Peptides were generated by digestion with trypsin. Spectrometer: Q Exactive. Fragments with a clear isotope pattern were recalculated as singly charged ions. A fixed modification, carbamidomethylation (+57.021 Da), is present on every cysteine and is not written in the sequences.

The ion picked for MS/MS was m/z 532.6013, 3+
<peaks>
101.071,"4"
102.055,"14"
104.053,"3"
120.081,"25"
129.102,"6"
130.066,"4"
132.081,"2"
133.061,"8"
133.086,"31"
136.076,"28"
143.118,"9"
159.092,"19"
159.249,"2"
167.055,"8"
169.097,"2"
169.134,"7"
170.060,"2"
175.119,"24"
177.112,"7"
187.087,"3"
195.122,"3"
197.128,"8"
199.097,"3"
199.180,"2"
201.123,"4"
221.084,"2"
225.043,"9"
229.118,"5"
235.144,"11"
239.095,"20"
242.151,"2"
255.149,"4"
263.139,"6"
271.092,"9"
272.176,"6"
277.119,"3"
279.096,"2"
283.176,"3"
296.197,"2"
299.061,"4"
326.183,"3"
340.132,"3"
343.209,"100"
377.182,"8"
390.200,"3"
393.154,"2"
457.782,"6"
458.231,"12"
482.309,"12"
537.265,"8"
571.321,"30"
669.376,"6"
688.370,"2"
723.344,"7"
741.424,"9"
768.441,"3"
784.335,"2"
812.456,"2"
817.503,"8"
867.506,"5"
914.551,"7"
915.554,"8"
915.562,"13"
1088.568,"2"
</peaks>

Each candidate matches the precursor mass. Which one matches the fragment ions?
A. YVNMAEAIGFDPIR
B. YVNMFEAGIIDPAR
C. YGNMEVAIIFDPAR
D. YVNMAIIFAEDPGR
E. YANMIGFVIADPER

Option B. b and y ions matched: 4 for A, 10 for B, 3 for C, 4 for D and 1 for E.

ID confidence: 0.99
Marked peaks: 102.055: imm(E) | 104.053: imm(M) | 120.081: imm(F) | 136.076: imm(Y) | 169.097: int. PA | 175.119: y1 | 201.123: int. ID-CO | 229.118: int. ID | 235.144: a2 | 242.151: int. AGI | 263.139: b2 | 277.119: int. FE | 326.183: y3-NH3 | 343.209: y3 | 377.182: b3 | 458.231: y4 | 571.321: y5 | 741.424: y7 | 784.335: b6 | 812.456: y8 | 1088.568: y10